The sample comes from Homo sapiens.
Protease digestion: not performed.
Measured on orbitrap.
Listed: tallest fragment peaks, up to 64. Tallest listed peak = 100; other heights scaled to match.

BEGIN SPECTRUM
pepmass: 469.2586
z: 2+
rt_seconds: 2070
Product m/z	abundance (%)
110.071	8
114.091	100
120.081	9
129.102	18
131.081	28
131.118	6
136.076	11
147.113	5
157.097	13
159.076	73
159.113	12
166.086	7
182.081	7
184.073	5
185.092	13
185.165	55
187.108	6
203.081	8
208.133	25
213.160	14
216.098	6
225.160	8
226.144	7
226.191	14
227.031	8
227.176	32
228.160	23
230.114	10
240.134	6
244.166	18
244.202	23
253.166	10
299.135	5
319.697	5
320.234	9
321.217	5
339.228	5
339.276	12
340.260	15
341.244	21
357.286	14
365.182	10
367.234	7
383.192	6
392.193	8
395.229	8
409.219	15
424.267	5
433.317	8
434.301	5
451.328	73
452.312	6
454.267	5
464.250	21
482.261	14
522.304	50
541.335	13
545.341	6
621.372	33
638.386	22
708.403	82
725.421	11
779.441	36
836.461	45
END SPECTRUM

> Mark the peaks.
182.081 y1 +Y, 409.219 y3 +RA, 522.304 y4 +I, 621.372 y5 +V, 708.403 y6 +S, 779.441 y7 +A, 836.461 y8 +G, 159.076 b2 +TG, 230.114 b3 +A, 392.193 y3-NH3, 299.135 b4-H2O, 131.081 a2, 216.098 internal GAS, 136.076 imm Y

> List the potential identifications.
TGASVIRAY, 99%

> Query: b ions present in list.
b2 and b3.

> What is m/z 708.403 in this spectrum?
m/z 708.403 is assigned as y6, that is, the last 6 residues (SVIRAY), charge 1+.

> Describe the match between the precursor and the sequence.
-0.2 ppm, based on a calculated m/z of 469.2587.

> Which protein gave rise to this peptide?
ATP-binding cassette sub-family C member 3 (ABCC3, O15438), residues 1156 to 1164.